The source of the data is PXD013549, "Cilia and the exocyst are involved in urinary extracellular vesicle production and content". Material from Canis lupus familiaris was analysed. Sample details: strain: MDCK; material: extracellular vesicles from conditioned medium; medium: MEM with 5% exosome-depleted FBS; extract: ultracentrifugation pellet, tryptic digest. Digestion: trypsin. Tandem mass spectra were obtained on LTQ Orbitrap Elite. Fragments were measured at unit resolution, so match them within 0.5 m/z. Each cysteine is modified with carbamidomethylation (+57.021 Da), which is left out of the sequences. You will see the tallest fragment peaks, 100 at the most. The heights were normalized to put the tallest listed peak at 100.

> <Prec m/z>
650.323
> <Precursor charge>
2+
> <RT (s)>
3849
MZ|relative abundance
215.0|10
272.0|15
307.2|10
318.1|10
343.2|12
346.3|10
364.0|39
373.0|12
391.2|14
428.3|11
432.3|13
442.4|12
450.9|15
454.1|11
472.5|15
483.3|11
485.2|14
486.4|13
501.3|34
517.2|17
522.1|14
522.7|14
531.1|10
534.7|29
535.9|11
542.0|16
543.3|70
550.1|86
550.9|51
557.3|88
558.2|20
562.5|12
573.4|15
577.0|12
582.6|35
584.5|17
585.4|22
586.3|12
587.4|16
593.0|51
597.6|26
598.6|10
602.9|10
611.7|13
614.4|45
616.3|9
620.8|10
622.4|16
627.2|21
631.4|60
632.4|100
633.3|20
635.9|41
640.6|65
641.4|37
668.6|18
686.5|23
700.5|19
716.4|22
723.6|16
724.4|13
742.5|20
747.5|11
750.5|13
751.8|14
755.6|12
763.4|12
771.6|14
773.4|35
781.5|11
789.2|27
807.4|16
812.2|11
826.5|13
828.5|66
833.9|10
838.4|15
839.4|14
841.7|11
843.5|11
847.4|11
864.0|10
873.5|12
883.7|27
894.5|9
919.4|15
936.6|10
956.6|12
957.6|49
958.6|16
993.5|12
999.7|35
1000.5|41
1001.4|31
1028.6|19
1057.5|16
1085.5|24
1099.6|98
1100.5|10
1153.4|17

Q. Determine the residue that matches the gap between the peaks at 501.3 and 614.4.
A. The separation is 113.1, consistent with leucine or isoleucine (L/I) at residue mass 113.1.

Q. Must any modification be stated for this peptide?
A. Negative.

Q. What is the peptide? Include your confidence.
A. DVGAETLLHGCK
Certainty: 99%

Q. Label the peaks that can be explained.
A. 307.2 is y2, 501.3 is y4, 614.4 is y5, 828.5 is y7, 957.6 is y8, 1028.6 is y9, 543.3 is y10^2, 593.0 is y11^2, 215.0 is b2, 343.2 is b4, 686.5 is b7, 936.6 is b9, 993.5 is b10, 364.0 is y3 or y6^2, 958.6 is y8+i

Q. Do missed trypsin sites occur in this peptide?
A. It has none.